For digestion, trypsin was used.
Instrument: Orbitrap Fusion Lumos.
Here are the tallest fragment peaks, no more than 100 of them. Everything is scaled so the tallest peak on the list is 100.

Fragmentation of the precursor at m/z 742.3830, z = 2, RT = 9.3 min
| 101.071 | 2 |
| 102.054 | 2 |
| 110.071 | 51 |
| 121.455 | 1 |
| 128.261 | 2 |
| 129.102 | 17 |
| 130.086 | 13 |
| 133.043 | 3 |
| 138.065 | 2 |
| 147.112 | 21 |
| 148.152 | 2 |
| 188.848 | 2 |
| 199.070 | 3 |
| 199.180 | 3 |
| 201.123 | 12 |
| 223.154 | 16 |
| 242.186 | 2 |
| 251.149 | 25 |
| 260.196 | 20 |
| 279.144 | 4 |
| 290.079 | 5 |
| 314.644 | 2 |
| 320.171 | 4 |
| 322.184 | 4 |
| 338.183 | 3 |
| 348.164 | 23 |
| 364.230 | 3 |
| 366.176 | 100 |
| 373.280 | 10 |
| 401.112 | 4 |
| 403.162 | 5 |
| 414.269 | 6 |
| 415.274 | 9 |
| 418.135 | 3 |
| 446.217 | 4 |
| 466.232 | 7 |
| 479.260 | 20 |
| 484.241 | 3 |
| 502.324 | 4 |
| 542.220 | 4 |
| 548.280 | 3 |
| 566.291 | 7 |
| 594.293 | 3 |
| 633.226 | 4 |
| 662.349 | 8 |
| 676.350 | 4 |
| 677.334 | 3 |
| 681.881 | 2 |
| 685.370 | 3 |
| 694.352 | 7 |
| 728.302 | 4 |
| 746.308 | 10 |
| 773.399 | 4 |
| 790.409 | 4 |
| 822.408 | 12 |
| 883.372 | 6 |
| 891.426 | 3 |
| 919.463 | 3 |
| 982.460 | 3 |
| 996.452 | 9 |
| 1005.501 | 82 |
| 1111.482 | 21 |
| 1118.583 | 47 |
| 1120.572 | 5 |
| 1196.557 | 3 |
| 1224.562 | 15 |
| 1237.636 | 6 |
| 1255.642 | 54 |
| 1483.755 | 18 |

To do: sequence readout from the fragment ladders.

Given a precursor m/z of 742.3830 and a charge of 2+, the neutral mass equals 1482.751 Da.

Reading the y ions from the C-terminus, with water plus a proton (19.018) as the start:
y1 147.112: +128.094 = K
y2 260.196: +113.084 = L/I
y3 373.280: +113.084 = L/I
y4 502.324: +129.044 = E
y5 662.349: +160.025 = C(+57.02)
y6 790.409: +128.060 = Q
y8 1005.501: +215.092 = a gap, perhaps N + T, or Q + S
y9 1118.583: +113.082 = L/I
y10 1255.642: +137.059 = H
MH+ - last y ion: 228.12 = a gap, perhaps D + L/I, or E + V

b series from the N-terminal end, starting value H+ (1.007):
b? 366.176: +365.169 = an open gap
b? 479.260: +113.084 = L/I
b? 566.291: +87.031 = S
b? 694.352: +128.061 = Q
b? 822.408: +128.056 = Q
b? 1111.482: +289.074 = a gap, perhaps C(+57.02) + E
b? 1224.562: +113.080 = L/I
Gap between the last b ion and the whole peptide (MH+, less water): 241.19 = a gap, perhaps K + L/I

Sequence with mass gaps: [228.12]HLSQQC[+57.0215]ELLK. Any L could be I.

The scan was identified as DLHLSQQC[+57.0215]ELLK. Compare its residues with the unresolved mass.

228.12: DL, 228.111 by calculation
The peptide's calculated mass is 1482.750 Da.

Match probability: 99%
Assignments: {"immonium Q": 101.071, "immonium E": 102.054, "immonium H": 110.071, "y1-H2O+": 129.102, "y1-NH3+": 130.086, "immonium C(cam)": 133.043, "y1+": 147.112, "a2+": 201.123, "int LH-CO": 223.154, "y2-H2O+": 242.186, "int LH": 251.149, "y2+": 260.196, "int C[+57.0215]E": 290.079, "a3+": 338.183, "b3-H2O+": 348.164, "int LHL": 364.230, "b3+": 366.176, "y3+": 373.280, "int C[+57.0215]EL": 403.162, "int QC[+57.0215]E": 418.135, "b4+": 479.260, "y4+": 502.324, "b5-H2O+": 548.280, "b5+": 566.291, "y5+": 662.349, "b6+": 694.352, "y6+": 790.409, "b7+": 822.408, "y8+": 1005.501, "b9+": 1111.482, "y9+": 1118.583, "b10+": 1224.562, "y10-H2O+": 1237.636, "y10+": 1255.642, "parent+": 1483.755}